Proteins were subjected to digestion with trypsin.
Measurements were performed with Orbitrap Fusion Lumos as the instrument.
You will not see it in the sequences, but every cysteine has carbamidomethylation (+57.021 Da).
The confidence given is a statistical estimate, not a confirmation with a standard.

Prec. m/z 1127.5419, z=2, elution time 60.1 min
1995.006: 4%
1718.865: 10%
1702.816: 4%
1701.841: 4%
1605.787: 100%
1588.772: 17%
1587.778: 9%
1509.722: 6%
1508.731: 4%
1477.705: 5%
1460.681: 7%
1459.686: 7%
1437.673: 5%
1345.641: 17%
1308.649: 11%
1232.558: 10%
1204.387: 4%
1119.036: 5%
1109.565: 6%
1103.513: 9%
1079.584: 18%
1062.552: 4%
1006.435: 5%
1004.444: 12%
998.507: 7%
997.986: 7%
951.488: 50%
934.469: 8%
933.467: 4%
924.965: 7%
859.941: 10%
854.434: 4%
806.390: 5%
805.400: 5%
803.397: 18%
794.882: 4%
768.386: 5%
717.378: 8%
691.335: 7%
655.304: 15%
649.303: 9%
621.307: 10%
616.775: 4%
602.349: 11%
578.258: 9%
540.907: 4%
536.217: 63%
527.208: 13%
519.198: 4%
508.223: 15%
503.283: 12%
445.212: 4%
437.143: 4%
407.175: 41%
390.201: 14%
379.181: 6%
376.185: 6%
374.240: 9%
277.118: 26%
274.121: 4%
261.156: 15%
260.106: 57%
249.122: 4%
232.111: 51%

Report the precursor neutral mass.
Neutral mass = 2 × (m/z − 1.00728) = 2253.069 Da.

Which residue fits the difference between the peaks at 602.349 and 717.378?
The observed gap, 115.029, agrees with the residue mass of aspartate (D), 115.027.

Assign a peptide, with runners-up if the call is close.
CVFELPAENDKPHDVEINK, 0.99

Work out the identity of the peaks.
m/z 232.111: a(2)
m/z 249.122: int(FE-CO)
m/z 260.106: b(2)
m/z 261.156: y(2)
m/z 277.118: int(FE)
m/z 374.240: y(3)
m/z 376.185: int(VFE)
m/z 379.181: a(3)
m/z 390.201: int(FEL)
m/z 407.175: b(3)
m/z 503.283: y(4)
m/z 508.223: a(4)
m/z 527.208: int(PAEND)
m/z 536.217: b(4)
m/z 578.258: int(PHDVE)
m/z 602.349: y(5)
m/z 621.307: a(5)
m/z 649.303: b(5)
m/z 655.304: int(PAENDK)
m/z 717.378: y(6)
m/z 794.882: y(14)-NH3++
m/z 803.397: y(14)++
m/z 854.434: y(7)
m/z 859.941: y(15)++
m/z 933.467: y(8)-H2O
m/z 934.469: y(8)-NH3
m/z 951.488: y(8)
m/z 997.986: y(17)++
m/z 1062.552: y(9)-NH3
m/z 1079.584: y(9)
m/z 1119.036: prec-NH3++
m/z 1308.649: y(11)
m/z 1508.731: y(13)
m/z 1509.722: y(13) M+1
m/z 1587.778: y(14)-H2O
m/z 1588.772: y(14)-NH3
m/z 1605.787: y(14)
m/z 1701.841: y(15)-NH3
m/z 1718.865: y(15)
m/z 1995.006: y(17)

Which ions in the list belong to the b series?
b2, b3, b4 and b5.